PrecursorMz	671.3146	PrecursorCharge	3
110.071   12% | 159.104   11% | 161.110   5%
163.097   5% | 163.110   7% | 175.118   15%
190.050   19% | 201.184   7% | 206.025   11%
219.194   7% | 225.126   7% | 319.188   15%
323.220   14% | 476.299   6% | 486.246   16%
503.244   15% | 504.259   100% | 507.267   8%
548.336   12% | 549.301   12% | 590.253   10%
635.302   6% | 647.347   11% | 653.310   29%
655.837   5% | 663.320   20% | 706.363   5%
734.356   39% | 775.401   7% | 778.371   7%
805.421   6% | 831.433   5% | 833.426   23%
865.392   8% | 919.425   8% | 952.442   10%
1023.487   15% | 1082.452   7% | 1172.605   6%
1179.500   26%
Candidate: [iTRAQ8plex]-DGGEAVPGC[Carbamidomethyl]SGGESVSSR
P(correct): 90%
Alternatives: -
Mods: an iTRAQ 8-plex tag on the N-terminus and carbamidomethylation on C9; Chemical formula: C72[13C]7H130N25[15N]O33S; Monoisotopic mass: 2010.9220 Da; Intensity explained: 29%; Neutral mass: 2010.922 Da
Fragment assignments:
175.118  y1
590.253  y12++
663.320  b4
706.363  a5
734.356  b5
778.371  y8
833.426  b6
865.392  y9
1082.452  y11
1179.500  y12

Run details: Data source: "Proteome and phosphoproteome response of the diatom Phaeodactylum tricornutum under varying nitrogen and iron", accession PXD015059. The sample material stems from Phaeodactylum tricornutum. Experimental condition: material: cells. The proteins were cleaved with trypsin. These spectra were measured on LTQ Orbitrap Velos.